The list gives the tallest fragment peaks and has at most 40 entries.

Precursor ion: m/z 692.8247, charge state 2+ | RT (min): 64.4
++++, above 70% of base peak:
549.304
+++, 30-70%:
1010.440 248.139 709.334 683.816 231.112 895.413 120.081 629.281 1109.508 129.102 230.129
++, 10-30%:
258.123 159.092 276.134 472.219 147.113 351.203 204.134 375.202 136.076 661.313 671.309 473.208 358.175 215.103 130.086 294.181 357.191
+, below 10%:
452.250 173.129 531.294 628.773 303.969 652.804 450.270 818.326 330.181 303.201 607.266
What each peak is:
147.113  y1
294.181  y2
351.203  y3
452.250  y4
549.304  y5
709.334  y6
895.413  y7
1010.440  y8
1109.508  y9
276.134  b2
375.202  b3
129.102  y1-H2O
130.086  y1-NH3
531.294  y5-H2O
258.123  b2-H2O
357.191  b3-H2O
358.175  b3-NH3
472.219  b4-H2O
473.208  b4-NH3
818.326  b6-H2O
248.139  a2
683.816  precursor-H2O^2
215.103  internal-VD
120.081  F immonium
159.092  W immonium
Sequence: QFVDWC[Carbamidomethyl]PTGFK [99%]
Formula: C65H89N15O17S

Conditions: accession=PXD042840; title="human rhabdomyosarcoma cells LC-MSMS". The sample under study is from Homo sapiens. Sample conditions: run type: blank. Proteins were subjected to digestion with trypsin. Mass spectrometer Q Exactive HF, fragmentation HCD.